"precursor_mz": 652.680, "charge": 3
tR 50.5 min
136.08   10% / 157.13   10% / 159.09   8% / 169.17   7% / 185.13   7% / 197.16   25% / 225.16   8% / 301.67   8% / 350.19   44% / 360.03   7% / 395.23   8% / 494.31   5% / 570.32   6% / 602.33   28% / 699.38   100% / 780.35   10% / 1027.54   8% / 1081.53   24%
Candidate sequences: {"ALLSNASQLEMVPPSATAR": "fairly confident"}
Mods: none
Elemental formula: C83H142N24O28S
Calculated monoisotopic mass: 1955.0146 Da
Explained intensity: 65%
Bond coverage: 5 of 18
Protein: Protein NSG1 (NSG1, P38837)
Species: Saccharomyces cerevisiae
Observed mass: 1955.018 Da
Annotated peaks:
y6	602.33
y6^2+	301.67
y7	699.38
y7^2+	350.19
b2	185.13
b6	570.32
b10	1027.54
a2	157.13

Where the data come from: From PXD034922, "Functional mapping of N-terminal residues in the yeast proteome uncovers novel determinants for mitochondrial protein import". Source organism: Saccharomyces cerevisiae. The sample: strain: BY4741; material: cells; genotype: MAK3-protein A tagged; treatment: bait Mak3p (NatC); extract: IgG affinity purification of translating ribosomes (sel-TRAP). Protease: trypsin. Measured on Q Exactive (HCD).